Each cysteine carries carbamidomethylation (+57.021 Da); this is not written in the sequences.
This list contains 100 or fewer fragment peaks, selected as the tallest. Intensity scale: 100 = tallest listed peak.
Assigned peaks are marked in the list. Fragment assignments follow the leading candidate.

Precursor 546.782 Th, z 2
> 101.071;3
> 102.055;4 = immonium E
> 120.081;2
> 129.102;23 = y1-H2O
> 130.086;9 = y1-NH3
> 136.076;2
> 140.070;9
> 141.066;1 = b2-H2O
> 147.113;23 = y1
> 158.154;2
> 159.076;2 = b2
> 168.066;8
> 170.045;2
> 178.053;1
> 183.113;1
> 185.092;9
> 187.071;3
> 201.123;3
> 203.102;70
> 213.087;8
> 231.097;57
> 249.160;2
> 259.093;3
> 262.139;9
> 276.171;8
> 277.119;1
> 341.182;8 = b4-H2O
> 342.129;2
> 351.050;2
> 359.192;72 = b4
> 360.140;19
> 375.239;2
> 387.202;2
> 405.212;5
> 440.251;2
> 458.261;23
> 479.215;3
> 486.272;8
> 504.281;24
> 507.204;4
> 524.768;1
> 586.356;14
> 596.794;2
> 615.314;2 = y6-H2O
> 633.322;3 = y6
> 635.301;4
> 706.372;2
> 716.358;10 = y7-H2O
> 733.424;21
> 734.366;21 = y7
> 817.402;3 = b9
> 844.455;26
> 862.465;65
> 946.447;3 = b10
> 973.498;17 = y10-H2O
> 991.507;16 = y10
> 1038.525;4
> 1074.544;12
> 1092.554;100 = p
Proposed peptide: TGLSTSGNVEK
P(correct): 0.99
Modified residues: none | Protein match: Zinc finger protein 532 (ZNF532, Q9HCE3) | Organism: Homo sapiens

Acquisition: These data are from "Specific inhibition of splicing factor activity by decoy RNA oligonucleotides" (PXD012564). Sample: Homo sapiens. Conditions of this sample: strain: HEK293; material: nuclear extract; extract: biotinylated RNA oligonucleotide pull-down. Proteolysis: trypsin. Acquisition instrument: Q Exactive. Charge deconvolution was applied to those fragments whose charge was readable.